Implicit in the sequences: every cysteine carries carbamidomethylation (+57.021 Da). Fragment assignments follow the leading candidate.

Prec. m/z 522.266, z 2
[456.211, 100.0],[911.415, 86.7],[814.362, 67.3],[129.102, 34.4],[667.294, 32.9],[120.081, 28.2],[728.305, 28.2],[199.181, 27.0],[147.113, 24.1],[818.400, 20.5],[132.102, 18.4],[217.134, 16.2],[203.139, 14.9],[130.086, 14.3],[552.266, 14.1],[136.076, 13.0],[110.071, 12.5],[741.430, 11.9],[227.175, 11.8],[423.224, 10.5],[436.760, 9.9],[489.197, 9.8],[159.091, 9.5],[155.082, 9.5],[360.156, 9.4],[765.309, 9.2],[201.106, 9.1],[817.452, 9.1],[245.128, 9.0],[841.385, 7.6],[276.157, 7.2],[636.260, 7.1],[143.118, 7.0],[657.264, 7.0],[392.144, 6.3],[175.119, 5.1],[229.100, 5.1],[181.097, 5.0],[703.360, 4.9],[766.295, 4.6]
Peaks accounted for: 110.071 H immonium; 132.102 y1; 203.139 y2; 657.264 b6; 728.305 b7; 841.385 b8
ID: SEHTMAAIAL
Match confidence: 75%
Measured neutral mass: 1042.517 Da

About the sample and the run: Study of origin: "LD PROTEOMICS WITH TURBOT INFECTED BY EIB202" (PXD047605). Source organism: Scophthalmus maximus. Sample conditions: material: liver lipid droplets; time: 48 hours post-injection; treatment: PBS injection (control). The proteins underwent trypsin digestion. How were the spectra acquired? On Q Exactive HF, using HCD.